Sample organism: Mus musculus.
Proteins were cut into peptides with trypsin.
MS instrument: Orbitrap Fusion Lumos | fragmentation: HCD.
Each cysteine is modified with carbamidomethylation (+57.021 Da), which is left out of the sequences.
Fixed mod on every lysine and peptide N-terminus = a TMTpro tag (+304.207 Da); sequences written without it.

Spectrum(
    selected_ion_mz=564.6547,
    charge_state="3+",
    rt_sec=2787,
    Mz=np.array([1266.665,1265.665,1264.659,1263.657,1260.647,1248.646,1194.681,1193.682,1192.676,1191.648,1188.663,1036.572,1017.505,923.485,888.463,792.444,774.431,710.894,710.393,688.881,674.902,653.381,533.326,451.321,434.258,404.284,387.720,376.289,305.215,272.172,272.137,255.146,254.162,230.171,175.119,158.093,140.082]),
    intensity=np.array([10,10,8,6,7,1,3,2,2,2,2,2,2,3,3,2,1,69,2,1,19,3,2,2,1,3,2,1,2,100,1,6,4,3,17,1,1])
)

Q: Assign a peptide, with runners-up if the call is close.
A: VEGTTMLIRDPR - secure, 99%

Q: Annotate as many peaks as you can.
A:
mz,ion
158.093,y1-NH3
175.119,y1
254.162,y2-H2O
255.146,y2-NH3
272.137,internal RD
272.172,y2
305.215,tag ion
376.289,a1
404.284,b1
533.326,b2
653.381,b9++
710.894,b10++
774.431,b5-H2O
792.444,b5
923.485,b6
1036.572,b7

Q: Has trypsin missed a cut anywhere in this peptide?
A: The enzyme failed to cut after R9, giving a count of 1.

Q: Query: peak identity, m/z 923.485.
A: Ion: b6. m/z: 923.485. Corresponds to the first 6 residues (VEGTTM), charge 1+.

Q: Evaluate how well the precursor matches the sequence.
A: Error in ppm: +3.7 (calculated m/z 564.6526).